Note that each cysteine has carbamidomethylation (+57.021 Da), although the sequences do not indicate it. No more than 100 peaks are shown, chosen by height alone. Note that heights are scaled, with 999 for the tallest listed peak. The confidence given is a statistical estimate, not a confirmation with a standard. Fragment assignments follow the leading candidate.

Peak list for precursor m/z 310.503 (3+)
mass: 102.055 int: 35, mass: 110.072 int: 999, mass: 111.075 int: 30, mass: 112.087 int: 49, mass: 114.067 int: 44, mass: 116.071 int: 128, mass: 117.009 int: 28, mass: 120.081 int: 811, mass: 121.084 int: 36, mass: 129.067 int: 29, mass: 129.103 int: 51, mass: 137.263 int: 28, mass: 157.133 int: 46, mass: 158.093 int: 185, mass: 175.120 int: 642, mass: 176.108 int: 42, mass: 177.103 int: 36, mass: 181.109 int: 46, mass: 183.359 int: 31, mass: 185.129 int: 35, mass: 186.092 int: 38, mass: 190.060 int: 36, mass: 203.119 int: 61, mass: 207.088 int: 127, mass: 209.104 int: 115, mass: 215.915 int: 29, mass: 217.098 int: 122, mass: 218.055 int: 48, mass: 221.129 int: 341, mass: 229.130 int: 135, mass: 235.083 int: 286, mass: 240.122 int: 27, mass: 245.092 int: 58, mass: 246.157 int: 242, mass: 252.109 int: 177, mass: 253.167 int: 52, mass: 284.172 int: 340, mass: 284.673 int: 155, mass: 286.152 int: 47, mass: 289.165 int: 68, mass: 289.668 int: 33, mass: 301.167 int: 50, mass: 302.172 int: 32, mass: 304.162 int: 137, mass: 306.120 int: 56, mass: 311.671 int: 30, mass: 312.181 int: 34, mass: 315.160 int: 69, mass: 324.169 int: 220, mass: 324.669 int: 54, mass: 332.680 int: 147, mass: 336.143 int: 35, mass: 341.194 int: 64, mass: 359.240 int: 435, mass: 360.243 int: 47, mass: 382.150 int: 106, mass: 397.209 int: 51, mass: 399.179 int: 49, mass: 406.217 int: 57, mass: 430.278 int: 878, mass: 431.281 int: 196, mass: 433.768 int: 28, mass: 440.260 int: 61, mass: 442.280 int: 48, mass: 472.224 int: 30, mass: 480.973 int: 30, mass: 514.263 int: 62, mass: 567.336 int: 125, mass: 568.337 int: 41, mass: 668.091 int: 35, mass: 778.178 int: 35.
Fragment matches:
175.12,y1
246.16,y2
359.24,y3
430.28,y4
567.34,y5
284.17,y5^2+
341.19,y6^2+
158.09,y1-NH3
229.13,y2-NH3
332.68,y6-NH3^2+
406.22,y7-NH3^2+
221.13,a2
157.13,internal AI-CO
181.11,internal HA-CO
185.13,internal AI
209.10,internal HA
252.11,internal NH
399.18,internal FNH
110.07,imm H
112.09,imm R-NH3
120.08,imm F
111.08,imm H M+1
121.08,imm F M+1
284.67,y5^2+ M+1
360.24,y3 M+1
431.28,y4 M+1
568.34,y5 M+1
Peptide call: TFNHAIAR (confident, 99%)
Modified residues: none | Chemical formula: C41H64N14O11 | Monoisotopic mass: 928.4879 Da | Explained intensity: 70% | Backbone bonds with an ion: 6 of 7 | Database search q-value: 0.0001 | Source protein: BAR domain-containing protein (NCU11369, V5IM28) | Precursor neutral mass: 928.487 Da | Order not shown by the fragments: T1-F2

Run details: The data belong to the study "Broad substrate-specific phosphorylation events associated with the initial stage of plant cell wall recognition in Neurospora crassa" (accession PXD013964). The sample material stems from Neurospora crassa. Sample details: strain: FGSC 2489; genotype: wild type; medium: Vogel's salts, pre-grown on 2% sucrose; treatment: D-xylose; dose: 2 mM; time: 2 minute. Peptides were produced with trypsin as the protease. Measurements were performed with Q Exactive as the instrument.